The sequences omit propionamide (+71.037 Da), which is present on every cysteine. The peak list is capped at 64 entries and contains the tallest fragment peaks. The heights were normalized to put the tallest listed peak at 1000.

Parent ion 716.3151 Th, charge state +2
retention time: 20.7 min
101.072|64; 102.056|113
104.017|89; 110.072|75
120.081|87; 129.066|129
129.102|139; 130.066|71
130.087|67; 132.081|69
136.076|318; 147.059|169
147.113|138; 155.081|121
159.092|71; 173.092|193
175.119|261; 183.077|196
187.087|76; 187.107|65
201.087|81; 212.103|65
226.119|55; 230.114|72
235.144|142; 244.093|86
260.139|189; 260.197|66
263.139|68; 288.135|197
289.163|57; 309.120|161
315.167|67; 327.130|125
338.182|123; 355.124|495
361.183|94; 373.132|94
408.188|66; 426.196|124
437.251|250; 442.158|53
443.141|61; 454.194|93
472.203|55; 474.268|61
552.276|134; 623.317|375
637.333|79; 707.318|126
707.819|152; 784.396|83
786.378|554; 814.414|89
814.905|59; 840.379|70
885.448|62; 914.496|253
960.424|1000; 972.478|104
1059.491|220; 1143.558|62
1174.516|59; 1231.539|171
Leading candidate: EAGDVCYADVYR, confident, 99%
Theoretical neutral mass: 1430.6136 Da | Explained intensity: 58% | Source protein: Serine/arginine-rich splicing factor 1 (SRSF1, Q07955) | Residues: 143-154 | Order not fixed by the main ion series: E1-A2
Interpreted peaks:
101.072|64 "int AG-CO"; 102.056|113 "a1"
104.017|89 "?"; 110.072|75 "?"
120.081|87 "?"; 129.066|129 "int AG"
129.102|139 "?"; 130.066|71 "?"
130.087|67 "?"; 132.081|69 "?"
136.076|318 "Imm-Y"; 147.059|169 "?"
147.113|138 "?"; 155.081|121 "?"
159.092|71 "?"; 173.092|193 "a2"
175.119|261 "y1"; 183.077|196 "b2-H2O"
187.087|76 "?"; 187.107|65 "?"
201.087|81 "b2"; 212.103|65 "?"
226.119|55 "?"; 230.114|72 "a3"
235.144|142 "int VY-CO"; 244.093|86 "int AGD"
260.139|189 "?"; 260.197|66 "?"
263.139|68 "int VY"; 288.135|197 "?"
289.163|57 "?"; 309.120|161 "?"
315.167|67 "?"; 327.130|125 "?"
338.182|123 "y2"; 355.124|495 "b4-H2O"
361.183|94 "?"; 373.132|94 "b4"
408.188|66 "?"; 426.196|124 "?"
437.251|250 "y3"; 442.158|53 "?"
443.141|61 "?"; 454.194|93 "b5-H2O"
472.203|55 "b5"; 474.268|61 "?"
552.276|134 "y4"; 623.317|375 "y5"
637.333|79 "?"; 707.318|126 "?"
707.819|152 "?"; 784.396|83 "?"
786.378|554 "y6"; 814.414|89 "?"
814.905|59 "?"; 840.379|70 "?"
885.448|62 "?"; 914.496|253 "?"
960.424|1000 "y7"; 972.478|104 "?"
1059.491|220 "y8"; 1143.558|62 "?"
1174.516|59 "y9"; 1231.539|171 "y10"
Probably mixed in: QSEDSTFYLGER [z=2] - y3 361.183, y4 474.268, y5 637.333, y6 784.396, y7 885.448, y8 972.478

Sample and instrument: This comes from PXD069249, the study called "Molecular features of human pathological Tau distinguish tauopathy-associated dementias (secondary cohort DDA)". Sampled organism(s): Homo sapiens. Conditions of this sample: material: brain tissue, Brodmann area 39; extract: sarkosyl-insoluble fraction; clinical group: progressive supranuclear palsy. The sample was digested using trypsin. Recorded with HCD fragmentation (instrument: Q Exactive HF).